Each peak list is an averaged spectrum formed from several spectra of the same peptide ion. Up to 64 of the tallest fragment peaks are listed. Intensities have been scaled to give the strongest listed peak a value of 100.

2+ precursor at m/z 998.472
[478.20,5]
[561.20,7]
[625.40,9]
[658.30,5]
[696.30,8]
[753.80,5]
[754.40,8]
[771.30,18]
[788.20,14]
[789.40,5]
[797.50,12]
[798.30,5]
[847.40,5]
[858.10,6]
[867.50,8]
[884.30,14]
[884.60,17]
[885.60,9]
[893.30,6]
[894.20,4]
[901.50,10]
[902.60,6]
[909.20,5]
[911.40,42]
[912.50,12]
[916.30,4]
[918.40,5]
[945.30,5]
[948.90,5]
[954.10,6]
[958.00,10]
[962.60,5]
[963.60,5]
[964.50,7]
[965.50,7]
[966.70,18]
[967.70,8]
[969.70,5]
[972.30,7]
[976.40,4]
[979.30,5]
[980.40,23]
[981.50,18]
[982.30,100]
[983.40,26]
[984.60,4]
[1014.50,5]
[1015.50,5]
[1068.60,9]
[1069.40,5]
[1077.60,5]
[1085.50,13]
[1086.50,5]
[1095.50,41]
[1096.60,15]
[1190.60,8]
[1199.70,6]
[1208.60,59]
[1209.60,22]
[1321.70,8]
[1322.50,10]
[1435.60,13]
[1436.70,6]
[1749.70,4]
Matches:
- VM[Oxidation]ENANILIANTAM[Oxidation]DTDK [0.99]
Mods: oxidation on M2 and oxidation on M14; Calculated mass: 1994.9289 Da; Intensity explained: 74%; Bonds covered: 13 of 17
Ion assignments:
478.20: y4
561.20: b5
625.40: y5
658.30: b6-NH3
696.30: y6
753.80: y14 2+
771.30: b7-NH3
788.20: b7
797.50: y7
884.60: b8-NH3
885.60: b8-NH3 isotope
893.30: y8-H2O
894.20: y8-H2O isotope
901.50: b8
902.60: b8 isotope
911.40: y8
912.50: y8 isotope
948.90: y17 2+
964.50: y9-H2O
965.50: y9-NH3
982.30: y9
983.40: y9 isotope
1014.50: b9
1068.60: b10-NH3
1069.40: b10-NH3 isotope
1077.60: y10-H2O
1085.50: b10
1086.50: b10 isotope
1095.50: y10
1096.60: y10 isotope
1190.60: y11-H2O
1199.70: b11
1208.60: y11
1209.60: y11 isotope
1321.70: y12
1435.60: y13
1436.70: y13 isotope
1749.70: y16

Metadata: The sample was sourced from Schizosaccharomyces pombe. Fragmented by CID. Low-resolution MS/MS; allow 0.5 m/z on fragment masses.